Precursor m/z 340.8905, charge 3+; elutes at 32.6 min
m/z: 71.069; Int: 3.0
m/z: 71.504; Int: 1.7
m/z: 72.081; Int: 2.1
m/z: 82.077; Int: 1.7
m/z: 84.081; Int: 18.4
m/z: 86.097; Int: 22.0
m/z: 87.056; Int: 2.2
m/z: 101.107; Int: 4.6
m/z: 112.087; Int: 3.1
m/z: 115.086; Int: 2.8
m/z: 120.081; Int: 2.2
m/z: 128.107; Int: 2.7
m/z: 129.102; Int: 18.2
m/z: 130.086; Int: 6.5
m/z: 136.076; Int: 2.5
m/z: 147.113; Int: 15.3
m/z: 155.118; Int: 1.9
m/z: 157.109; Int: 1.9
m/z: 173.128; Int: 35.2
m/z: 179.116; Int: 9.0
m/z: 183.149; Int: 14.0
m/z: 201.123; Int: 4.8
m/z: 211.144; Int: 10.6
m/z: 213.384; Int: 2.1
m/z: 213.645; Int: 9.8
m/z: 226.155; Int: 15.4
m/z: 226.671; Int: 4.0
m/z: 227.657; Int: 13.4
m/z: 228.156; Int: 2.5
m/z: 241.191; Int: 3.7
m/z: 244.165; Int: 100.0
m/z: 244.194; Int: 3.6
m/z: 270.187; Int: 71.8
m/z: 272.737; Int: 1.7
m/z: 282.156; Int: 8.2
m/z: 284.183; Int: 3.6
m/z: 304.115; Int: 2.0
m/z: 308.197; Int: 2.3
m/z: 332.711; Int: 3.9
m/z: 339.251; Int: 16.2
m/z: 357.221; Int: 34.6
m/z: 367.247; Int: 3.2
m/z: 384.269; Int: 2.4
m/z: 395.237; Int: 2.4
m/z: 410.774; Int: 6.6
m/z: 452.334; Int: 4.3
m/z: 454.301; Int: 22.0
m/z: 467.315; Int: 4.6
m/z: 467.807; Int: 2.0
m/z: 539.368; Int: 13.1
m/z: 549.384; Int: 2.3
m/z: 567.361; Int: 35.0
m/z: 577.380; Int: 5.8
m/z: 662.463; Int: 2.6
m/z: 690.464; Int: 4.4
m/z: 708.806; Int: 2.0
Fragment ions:
y1 147.113
y2 244.165
y4 454.301
y4++ 227.657
y7++ 410.774
y8++ 467.315
b2 201.123
b3 357.221
b3++ 179.116
b5 567.361
b5++ 284.183
b6++ 332.711
y1-H2O 129.102
y1-NH3 130.086
y2-H2O 226.155
a2 173.128
a5 539.368
int PL-CO 183.149
int PL 211.144
int PLP 308.197
int LRP 367.247
Imm-K-NH3 84.081
Imm-L/I 86.097
Imm-K 101.107
Imm-R-NH3 112.087
Interpretation: SLRPLPLPK, confident, 99%
PTMs: none; Monoisotopic mass: 1019.6492 Da; Precursor error: +0.5 ppm; Matched intensity: 70%; Backbone bonds with an ion: 7 of 8; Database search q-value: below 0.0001; Protein: Lysine--tRNA ligase (lysS, A0ABY0TZG1); Neutral mass: 1019.650 Da; Residues whose order the peaks leave open: P4-L5

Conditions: The sample material stems from Maribacter sp. MAR_2009_72. Sample conditions: strain: MAR_2009_72 (DSM 29384); material: cells; medium: HaHa_100V with 0.3 g/L casamino acids; treatment: galactose; dose: 2 g/L; time: harvest at OD600 0.25. Protein digestion was performed with trypsin. Spectra were recorded on Q Exactive HF using HCD fragmentation.